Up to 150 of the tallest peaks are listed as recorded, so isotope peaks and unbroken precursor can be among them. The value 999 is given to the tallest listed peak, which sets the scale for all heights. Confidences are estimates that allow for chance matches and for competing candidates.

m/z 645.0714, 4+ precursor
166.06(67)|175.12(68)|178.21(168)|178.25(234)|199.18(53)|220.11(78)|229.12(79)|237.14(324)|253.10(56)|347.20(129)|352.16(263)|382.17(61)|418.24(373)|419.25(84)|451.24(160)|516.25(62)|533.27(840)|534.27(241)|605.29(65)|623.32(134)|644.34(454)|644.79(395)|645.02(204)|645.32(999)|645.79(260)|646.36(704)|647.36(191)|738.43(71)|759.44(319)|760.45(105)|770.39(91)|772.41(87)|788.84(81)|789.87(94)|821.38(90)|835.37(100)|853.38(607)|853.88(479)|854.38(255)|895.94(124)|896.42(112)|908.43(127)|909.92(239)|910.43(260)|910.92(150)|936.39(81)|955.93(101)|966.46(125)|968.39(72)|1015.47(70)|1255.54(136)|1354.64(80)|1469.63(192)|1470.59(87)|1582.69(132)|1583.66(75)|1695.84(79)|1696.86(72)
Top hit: VHDVTAFLDDHPGGDEILLDATAR
How sure: secure, 99%
Theoretical neutral mass: 2576.2507 Da
Precursor mass error: +2.2 ppm
Bonds covered: 13 of 23
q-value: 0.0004
Residues whose order the peaks leave open: V1-H2, T5-A6, L8-D15, T22-A23
Fragment matches: y1 = 175.12, internal-LD = 229.12, b2 = 237.14, internal-HD = 253.10, y3 = 347.20, b3 = 352.16, y4 = 418.24, b4 = 451.24, y5-NH3 = 516.25, y5 = 533.27, y5+i = 534.27, b6 = 623.32, y7 = 759.44, y7+i = 760.45, b7 = 770.39, b15^2 = 788.84, b16^2 = 853.38, b16^2+i = 853.88, b16^2+2i = 854.38, y17-NH3^2 = 895.94, b17^2 = 909.92, b17^2+i = 910.43, b18^2 = 966.46

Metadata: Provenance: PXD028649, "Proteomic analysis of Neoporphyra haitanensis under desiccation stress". Taxonomy: Pyropia haitanensis. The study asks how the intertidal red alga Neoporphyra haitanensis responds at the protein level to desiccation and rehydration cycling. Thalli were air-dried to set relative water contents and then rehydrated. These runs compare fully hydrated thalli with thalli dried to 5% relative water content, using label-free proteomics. The sample: material: thalli; treatment: desiccation to 5% relative water content. The protease here was trypsin. The mass spectrometer used was Orbitrap Fusion Lumos, with HCD as the fragmentation method.